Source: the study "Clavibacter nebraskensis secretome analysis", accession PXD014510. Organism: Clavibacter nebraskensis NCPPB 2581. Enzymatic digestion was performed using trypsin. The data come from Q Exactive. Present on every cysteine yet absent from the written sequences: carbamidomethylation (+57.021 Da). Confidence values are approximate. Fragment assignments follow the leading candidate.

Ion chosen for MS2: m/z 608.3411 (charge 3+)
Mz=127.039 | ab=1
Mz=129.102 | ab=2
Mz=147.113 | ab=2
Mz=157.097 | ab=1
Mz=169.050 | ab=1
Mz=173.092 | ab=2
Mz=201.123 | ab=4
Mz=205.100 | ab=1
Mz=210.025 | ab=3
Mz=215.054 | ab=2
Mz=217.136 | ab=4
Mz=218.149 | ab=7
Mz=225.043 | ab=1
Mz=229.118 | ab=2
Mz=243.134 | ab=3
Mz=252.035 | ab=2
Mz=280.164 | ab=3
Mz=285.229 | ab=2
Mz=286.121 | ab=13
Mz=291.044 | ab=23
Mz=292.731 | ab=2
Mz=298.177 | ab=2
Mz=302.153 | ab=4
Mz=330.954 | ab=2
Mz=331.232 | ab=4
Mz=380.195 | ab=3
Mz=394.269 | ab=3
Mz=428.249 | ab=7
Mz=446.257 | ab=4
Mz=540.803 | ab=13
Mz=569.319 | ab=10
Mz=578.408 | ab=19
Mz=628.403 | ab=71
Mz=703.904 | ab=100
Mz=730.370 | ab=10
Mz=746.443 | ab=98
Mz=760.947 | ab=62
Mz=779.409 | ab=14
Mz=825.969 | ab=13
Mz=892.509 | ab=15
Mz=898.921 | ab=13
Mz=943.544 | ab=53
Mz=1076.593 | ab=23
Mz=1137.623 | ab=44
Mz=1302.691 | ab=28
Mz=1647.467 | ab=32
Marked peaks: 147.113 is y1; 218.149 is y2; 331.232 is y3; 628.403 is y6; 943.544 is y9; 540.803 is y10^2; 1137.623 is y11; 569.319 is y11^2; 703.904 is y14^2; 825.969 is y16^2; 173.092 is b2; 129.102 is y1-18; 201.123 is y2-17; 286.121 is b3-18; 157.097 is internal-GV; 280.164 is internal-SIP-18; 298.177 is internal-SIP; 302.153 is internal-MLG
Interpretation: ATMLGVLGHDSIPSLLAK
Probability correct: 99%
Elemental formula: C81H139N21O24S; Share of listed intensity explained: 48%; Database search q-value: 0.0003; Protein's organism: Clavibacter nebraskensis